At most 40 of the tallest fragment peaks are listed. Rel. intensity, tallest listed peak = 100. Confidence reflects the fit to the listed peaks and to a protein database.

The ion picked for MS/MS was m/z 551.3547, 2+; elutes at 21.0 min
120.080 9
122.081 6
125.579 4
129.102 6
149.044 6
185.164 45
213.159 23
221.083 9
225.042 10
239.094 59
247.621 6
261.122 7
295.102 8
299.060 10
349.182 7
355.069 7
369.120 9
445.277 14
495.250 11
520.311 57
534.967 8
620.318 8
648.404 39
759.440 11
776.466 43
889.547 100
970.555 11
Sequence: IVIQKPYIK
Confidence in the match: 99%
Modifications: none | Chemical formula: C54H92N12O12 | Calculated mass: 1100.6958 Da | Measured neutral mass: 1100.695 Da
Identified fragments: y7+ (889.547); y4+ (520.311); a2+ (185.164); y6+ (776.466); y5+ (648.404); b2+ (213.159); y7++ (445.277); y6-NH3+ (759.440); int(PY) (261.122); y1-H2O+ (129.102)

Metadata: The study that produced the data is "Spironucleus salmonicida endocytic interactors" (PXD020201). The origin of the sample is Spironucleus salmonicida. Conditions of this sample: extract: native anti-HA co-immunoprecipitation eluate. Protein cleavage by trypsin. MS used: Orbitrap Fusion Lumos.